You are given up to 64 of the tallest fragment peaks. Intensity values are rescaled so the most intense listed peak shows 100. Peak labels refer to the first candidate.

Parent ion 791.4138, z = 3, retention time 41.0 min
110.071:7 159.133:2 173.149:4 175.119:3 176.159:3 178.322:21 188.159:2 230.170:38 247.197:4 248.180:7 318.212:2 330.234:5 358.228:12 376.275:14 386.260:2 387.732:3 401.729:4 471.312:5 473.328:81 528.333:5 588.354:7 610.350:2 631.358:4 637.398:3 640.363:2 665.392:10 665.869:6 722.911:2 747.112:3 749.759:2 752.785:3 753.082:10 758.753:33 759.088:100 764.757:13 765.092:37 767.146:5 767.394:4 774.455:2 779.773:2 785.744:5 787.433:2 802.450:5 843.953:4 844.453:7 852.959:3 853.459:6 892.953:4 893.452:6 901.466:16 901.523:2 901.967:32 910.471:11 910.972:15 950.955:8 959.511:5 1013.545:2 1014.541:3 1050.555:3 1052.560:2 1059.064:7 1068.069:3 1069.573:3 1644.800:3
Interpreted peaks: 376.275 [y1]; 473.328 [y2]; 588.354 [y3]; 358.228 [b1]; 471.312 [b2]; 528.333 [b3]; 665.392 [b4]; 802.450 [b5]; 401.729 [b5++]; 901.523 [b6]; 631.358 [b9++]; 1013.545 [y7-H3PO4]; 665.869 [b10-H3PO4++]; 843.953 [b13-H3PO4++]; 901.466 [b14-H3PO4++]; 330.234 [a1]; 637.398 [a4]; 774.455 [a5]; 758.753 [precursor-H3PO4+++]; 785.744 [precursor-NH3+++]; 110.071 [imm. H]; 230.170 [whole tag]; 844.453 [b13-H3PO4++ isotope]; 901.967 [b14-H3PO4++ isotope]; 1014.541 [y7-H3PO4 isotope]
Call: [+229.1629]-QLGHHVGFRS[+79.9663]LQDDPK[+229.1629] (high, 99%)
Chemical formula: C96[13C]8H165N28[15N]2O31P | Mass error: -0.3 ppm | Share of listed intensity explained: 50% | Cleavages seen: 10 of 15 | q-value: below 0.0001 | Taxon: Mus musculus | Residues the ladder does not order: G7-R9, S10-D13

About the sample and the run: The sample is from Mus musculus. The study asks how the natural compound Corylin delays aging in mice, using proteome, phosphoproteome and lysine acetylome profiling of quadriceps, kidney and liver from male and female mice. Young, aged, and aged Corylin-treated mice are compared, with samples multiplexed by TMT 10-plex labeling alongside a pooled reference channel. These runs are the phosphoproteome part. The sample: strain: C57BL/6J; material: quadriceps muscle; extract: TiO2 phosphopeptide enrichment (acetyl-lysine flow-through); sex: female; mixed groups: young, aged, aged + Corylin, pooled reference. The enzyme used for digestion was trypsin. The spectra were recorded on Orbitrap Fusion Lumos.